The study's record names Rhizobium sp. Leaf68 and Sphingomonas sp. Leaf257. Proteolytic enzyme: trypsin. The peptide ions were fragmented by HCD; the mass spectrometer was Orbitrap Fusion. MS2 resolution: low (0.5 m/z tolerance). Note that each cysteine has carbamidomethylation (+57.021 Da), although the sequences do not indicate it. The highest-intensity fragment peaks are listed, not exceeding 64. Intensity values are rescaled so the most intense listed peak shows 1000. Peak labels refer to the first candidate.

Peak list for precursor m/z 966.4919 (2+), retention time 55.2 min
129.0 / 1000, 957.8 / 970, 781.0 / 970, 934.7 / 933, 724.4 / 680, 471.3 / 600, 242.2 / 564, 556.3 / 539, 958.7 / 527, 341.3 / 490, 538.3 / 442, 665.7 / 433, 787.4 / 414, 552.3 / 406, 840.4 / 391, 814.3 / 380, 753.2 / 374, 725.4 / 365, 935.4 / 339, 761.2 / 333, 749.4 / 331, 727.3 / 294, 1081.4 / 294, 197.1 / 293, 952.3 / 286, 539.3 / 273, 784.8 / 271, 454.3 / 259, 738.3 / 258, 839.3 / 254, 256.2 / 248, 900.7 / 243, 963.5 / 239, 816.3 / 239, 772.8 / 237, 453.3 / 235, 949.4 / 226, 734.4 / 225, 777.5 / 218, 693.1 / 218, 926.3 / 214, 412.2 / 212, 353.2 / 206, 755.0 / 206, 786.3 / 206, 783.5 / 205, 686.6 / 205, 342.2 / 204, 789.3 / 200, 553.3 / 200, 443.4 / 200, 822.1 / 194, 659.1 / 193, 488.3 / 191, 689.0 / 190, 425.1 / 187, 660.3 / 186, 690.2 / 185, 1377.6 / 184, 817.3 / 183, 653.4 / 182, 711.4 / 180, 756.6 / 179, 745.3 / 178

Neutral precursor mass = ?
Using (m/z − 1.00728) × 2, the mass is 1930.969 Da.

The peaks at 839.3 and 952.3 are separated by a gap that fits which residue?
Gap: 113.0 | Match: leucine or isoleucine (L/I) | Residue mass: 113.1

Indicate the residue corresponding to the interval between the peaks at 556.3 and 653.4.
Gap of 97.1 observed, consistent with residue mass 97.1 for proline (P).

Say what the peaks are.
[(552.3, "y4"), (724.4, "y6"), (839.3, "y7"), (952.3, "y8"), (1081.4, "y9"), (689.0, "y12(2+)"), (242.2, "b2"), (341.3, "b3"), (556.3, "b5"), (653.4, "b6"), (538.3, "b5-H2O"), (734.4, "b7-H2O"), (963.5, "b9-NH3"), (957.8, "precursor-H2O(2+)"), (553.3, "y4 iso1"), (725.4, "y6 iso1")]

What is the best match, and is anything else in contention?
IKVNTPVVEIDGDEM(+15.99)TR - firm, 99%